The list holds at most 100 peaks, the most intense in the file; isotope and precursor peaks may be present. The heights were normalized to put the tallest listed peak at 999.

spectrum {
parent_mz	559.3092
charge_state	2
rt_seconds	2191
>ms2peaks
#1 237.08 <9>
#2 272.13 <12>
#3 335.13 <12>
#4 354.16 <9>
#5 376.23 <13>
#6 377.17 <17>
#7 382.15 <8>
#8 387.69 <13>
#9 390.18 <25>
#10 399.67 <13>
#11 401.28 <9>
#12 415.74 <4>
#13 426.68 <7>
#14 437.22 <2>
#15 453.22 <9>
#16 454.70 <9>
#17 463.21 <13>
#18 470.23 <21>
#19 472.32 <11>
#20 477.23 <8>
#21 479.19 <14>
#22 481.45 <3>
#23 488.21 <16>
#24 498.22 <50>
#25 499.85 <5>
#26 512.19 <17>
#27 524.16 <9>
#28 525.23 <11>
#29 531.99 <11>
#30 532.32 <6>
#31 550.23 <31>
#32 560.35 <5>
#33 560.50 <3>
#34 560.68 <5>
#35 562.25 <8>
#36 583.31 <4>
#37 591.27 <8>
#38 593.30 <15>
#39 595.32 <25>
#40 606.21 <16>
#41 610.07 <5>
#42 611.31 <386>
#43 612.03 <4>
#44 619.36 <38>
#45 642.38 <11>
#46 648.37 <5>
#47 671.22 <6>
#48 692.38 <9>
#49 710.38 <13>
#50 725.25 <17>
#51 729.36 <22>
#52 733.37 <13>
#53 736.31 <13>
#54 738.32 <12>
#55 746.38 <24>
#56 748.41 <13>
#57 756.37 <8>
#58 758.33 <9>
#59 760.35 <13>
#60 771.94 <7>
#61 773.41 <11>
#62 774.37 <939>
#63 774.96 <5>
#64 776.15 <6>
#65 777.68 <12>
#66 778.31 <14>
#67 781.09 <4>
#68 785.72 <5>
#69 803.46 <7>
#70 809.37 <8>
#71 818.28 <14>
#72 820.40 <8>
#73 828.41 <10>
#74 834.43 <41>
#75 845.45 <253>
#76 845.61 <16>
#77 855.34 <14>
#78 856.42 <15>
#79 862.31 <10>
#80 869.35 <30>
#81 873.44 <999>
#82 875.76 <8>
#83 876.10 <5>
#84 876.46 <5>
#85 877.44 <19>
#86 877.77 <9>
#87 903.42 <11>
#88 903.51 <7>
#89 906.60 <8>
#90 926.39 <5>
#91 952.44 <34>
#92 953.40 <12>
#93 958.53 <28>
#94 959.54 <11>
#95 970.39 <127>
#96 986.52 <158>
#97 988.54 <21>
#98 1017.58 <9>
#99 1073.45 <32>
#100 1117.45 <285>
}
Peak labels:
m/z 272.13: b2
m/z 498.22: b4
m/z 611.31: b5
m/z 774.37: b6
m/z 387.69: b6++
m/z 873.44: b7
m/z 437.22: b7++
m/z 986.52: b8
m/z 593.30: b5-H2O
m/z 856.42: b7-NH3
m/z 470.23: a4
m/z 583.31: a5
m/z 845.45: a7
m/z 958.53: a8
m/z 959.54: a8 M+1
Proposed peptide: RDPELYVLL
Probability: 99%
Also possible: n/a
Elemental formula: C52H84N12O15
Calculated mass: 1116.6179 Da
Error: -12.6 ppm
Explained intensity: 67%
Protein: Uncharacterized protein (PDIGIT_LOCUS10819, A0A9W4UKL6)
Location: 48-56
Protein's organism: Periconia digitata
Precursor neutral mass: 1116.604 Da

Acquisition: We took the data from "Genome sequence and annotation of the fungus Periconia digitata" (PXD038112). Source organism: Periconia digitata. The protease here was trypsin. Spectrometer: timsTOF Pro.